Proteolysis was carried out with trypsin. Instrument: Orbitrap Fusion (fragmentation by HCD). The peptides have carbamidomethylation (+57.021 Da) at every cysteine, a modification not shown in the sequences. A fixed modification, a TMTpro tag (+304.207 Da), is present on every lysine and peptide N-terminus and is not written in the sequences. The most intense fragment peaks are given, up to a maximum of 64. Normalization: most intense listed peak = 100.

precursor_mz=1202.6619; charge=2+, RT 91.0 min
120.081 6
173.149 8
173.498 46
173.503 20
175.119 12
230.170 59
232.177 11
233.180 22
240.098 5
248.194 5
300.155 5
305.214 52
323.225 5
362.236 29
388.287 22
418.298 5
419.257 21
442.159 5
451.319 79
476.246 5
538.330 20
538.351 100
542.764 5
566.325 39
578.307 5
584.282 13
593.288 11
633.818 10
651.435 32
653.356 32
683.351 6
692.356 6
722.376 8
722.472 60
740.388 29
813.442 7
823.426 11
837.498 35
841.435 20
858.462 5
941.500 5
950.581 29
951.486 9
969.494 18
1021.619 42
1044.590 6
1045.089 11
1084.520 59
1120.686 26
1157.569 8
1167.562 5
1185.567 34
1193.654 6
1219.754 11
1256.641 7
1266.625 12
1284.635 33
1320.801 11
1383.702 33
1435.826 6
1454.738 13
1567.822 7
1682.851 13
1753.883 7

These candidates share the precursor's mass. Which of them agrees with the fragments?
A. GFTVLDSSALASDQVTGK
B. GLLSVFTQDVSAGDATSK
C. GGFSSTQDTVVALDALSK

The answer is C.

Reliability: 0.99
Peak identities: imm. F = 120.08, internal-ALD = 300.16, intact tag = 305.21, b1 = 362.24, b2 = 419.26, y1 = 451.32, a3 = 538.33, y2 = 538.35, b3 = 566.33, y3 = 651.44, b4 = 653.36, b5-H2O = 722.38, y4 = 722.47, b5 = 740.39, a6 = 813.44, b6-H2O = 823.43, y5 = 837.50, b6 = 841.44, a7 = 941.50, y6 = 950.58, b7-H2O = 951.49, b7 = 969.49, y7 = 1021.62, b8 = 1084.52, y8 = 1120.69, a9 = 1157.57, b9-H2O = 1167.56, b9 = 1185.57, prec-H2O++ = 1193.65, y9 = 1219.75, a10 = 1256.64, b10-H2O = 1266.63, b10 = 1284.64, y10 = 1320.80, b11 = 1383.70, y11 = 1435.83, b12 = 1454.74, b13 = 1567.82, b14 = 1682.85, b15 = 1753.88